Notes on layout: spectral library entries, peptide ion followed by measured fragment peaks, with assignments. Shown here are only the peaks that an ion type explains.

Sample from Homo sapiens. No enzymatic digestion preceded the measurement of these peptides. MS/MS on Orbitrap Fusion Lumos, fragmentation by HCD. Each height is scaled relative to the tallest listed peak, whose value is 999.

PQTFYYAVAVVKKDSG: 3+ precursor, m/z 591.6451
120.081|339 <imm. F>
136.076|999 <imm. Y>
198.124|150 <a(2)>
226.119|386 <b(2)>
327.166|140 <b(3)>
402.235|172 <y(8)^2>
406.193|280 <y(4)>
534.290|364 <y(5)>
585.974|135 <precursor-NH3^3>
633.358|425 <y(6)>
637.298|315 <b(5)>
732.428|357 <y(7)>
774.410|212 <y(14)^2>
774.911|254 <y(14)^2 13C>
800.361|244 <b(6)>
803.464|563 <y(8)>
871.399|282 <b(7)>
902.532|166 <y(9)>
973.569|125 <y(10)>
Confidence: 0.99